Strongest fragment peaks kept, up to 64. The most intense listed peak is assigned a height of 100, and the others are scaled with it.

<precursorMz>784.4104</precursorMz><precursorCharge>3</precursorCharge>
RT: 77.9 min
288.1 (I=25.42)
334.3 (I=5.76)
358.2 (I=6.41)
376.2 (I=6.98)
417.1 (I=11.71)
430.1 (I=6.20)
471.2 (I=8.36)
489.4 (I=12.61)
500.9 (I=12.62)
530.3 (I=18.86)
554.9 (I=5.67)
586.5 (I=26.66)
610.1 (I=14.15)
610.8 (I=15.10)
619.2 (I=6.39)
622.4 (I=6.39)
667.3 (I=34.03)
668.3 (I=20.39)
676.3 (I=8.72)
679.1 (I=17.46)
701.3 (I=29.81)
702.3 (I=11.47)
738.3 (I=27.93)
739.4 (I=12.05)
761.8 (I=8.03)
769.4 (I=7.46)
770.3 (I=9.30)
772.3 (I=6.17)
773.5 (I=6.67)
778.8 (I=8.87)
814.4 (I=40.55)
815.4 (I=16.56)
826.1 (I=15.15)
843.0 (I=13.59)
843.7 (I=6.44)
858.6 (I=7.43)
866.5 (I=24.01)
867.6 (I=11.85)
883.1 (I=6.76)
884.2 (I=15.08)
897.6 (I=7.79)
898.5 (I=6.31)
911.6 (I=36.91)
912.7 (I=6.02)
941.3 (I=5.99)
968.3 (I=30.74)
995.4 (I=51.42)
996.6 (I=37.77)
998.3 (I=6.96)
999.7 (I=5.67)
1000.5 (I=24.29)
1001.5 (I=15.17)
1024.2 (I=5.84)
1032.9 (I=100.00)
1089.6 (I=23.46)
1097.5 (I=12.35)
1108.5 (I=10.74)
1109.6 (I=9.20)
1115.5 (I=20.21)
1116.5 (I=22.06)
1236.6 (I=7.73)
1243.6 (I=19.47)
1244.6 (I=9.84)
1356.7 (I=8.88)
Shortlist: {"[TMT6plex]-QLN[Deamidated]DLWDQIEQAHLELR": "98%"}
Theoretical neutral mass: 2350.2120 Da | Precursor mass error: -1.1 ppm | Explained intensity: 72% | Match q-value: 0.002 | From protein: Cell division cycle 5-like protein (CDC5L, Q99459) | Protein positions: 734-750 | Residues the ladder does not order: N3-D4, L16-R17
Marked peaks:
y2 +LR: 288.1
y3 +E: 417.1
y4 +L: 530.3
y5 +H: 667.3
y5^2: 334.3
y6 +A: 738.3
y7 +Q: 866.5
y8 +E: 995.4
y9 +I: 1108.5
y9^2: 554.9
y10 +Q: 1236.6
y11^2 +D: 676.3
y12^2 +W: 769.4
y13^2 +L: 826.1
b1 +[TMT6plex]-Q: 358.2
b2 +L: 471.2
b4 +N[Deamidated]D: 701.3
b5 +L: 814.4
b6 +W: 1000.5
b6^2: 500.9
b7 +D: 1115.5
b8 +Q: 1243.6
b8^2: 622.4
b9 +I: 1356.7
b9^2: 679.1
b12^2 +EQA: 843.0
b13^2 +H: 911.6
b14^2 +L: 968.3
b15^2 +E: 1032.9
y8-H2O^2: 489.4
b7-H2O: 1097.5
precursor-H2O^3: 778.8
b4 iso1: 702.3
y6 iso1: 739.4
b5 iso1: 815.4
y7 iso1: 867.6
b6 iso1: 1001.5
y9 iso1: 1109.6
b8 iso1: 1244.6

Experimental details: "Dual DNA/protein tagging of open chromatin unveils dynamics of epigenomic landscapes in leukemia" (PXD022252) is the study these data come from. Taxonomy: Homo sapiens. The study introduces iDAPT, a combined transposase/peroxidase method that tags DNA and proteins at accessible chromatin, and uses iDAPT-MS to identify proteins bound to open chromatin. It was applied to human leukemia cell lines, including granulocytic differentiation of acute promyelocytic leukemia cells. Conditions are multiplexed by TMT labelling within each run. The sample: material: nuclear lysate; extract: streptavidin enrichment of biotin-tagged chromatin proteins. Protein cleavage by trypsin. Fragmentation was carried out by CID, with LTQ Orbitrap as the instrument. Expect fragment mass errors of up to 0.5 m/z.